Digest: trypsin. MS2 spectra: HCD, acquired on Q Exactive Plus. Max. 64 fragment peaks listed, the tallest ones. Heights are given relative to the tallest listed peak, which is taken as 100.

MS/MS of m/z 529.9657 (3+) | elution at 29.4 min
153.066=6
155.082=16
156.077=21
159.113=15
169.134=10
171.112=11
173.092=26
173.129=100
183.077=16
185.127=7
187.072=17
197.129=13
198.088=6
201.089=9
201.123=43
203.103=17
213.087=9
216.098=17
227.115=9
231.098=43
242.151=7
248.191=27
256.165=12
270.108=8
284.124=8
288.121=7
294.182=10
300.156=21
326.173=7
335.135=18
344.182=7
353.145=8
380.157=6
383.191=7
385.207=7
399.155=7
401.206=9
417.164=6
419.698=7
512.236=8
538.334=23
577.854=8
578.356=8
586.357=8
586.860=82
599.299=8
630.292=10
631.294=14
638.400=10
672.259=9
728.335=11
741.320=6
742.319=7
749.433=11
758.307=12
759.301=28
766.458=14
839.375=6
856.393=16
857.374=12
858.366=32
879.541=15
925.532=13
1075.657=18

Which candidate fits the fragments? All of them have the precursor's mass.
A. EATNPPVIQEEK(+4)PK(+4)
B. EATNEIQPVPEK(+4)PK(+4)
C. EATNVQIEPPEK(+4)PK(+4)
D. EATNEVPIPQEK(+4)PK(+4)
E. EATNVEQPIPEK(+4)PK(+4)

A.

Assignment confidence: secure
Peak annotations:
ion	m/z
a2	173.092
b2-H2O	183.077
b2	201.089
y2	248.191
b3-H2O	284.124
PPV internal	294.182
b4-NH3	399.155
y9^2+	538.334
y10-H2O^2+	577.854
y10-NH3^2+	578.356
y10^2+	586.860
y5	638.400
y6-NH3	749.433
y6	766.458
y7	879.541
y9	1075.657